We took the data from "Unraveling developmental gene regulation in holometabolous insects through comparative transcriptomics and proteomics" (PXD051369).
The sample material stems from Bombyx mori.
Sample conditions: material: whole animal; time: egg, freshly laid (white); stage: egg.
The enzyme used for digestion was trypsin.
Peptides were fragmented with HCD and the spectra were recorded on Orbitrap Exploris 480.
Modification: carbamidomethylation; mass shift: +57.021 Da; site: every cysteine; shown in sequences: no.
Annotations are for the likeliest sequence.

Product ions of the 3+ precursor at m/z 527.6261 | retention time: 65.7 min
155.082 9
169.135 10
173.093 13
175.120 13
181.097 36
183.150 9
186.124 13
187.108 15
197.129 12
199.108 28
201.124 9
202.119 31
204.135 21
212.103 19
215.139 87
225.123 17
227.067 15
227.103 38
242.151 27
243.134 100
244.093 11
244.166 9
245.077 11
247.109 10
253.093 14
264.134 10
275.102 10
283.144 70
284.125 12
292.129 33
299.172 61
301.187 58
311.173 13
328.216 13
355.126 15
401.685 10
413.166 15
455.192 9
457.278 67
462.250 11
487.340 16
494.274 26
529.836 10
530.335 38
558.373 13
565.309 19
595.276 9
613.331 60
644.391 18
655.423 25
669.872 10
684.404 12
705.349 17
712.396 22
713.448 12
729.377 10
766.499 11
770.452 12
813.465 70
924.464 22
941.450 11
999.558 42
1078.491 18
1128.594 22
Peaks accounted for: 487.340 y4 | 558.373 y5 | 655.423 y6 | 328.216 y6^2+ | 999.558 y10 | 1128.594 y11 | 613.331 y12^2+ | 669.872 y13^2+ | 243.134 b2 | 225.123 b2-H2O | 215.139 a2 | 284.125 int. PEG | 413.166 int. PEGE
Peptide: LELPEGETGPAAIRK - 99%
Calculated mass: 1579.8570 Da; Mass error: -0.3 ppm; Backbone bonds with an ion: 7 of 14; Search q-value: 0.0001; Protein's organism: Bombyx mori; Measured neutral mass: 1579.856 Da; Residues whose order the peaks leave open: L1-E2, G6-G9, A12-K15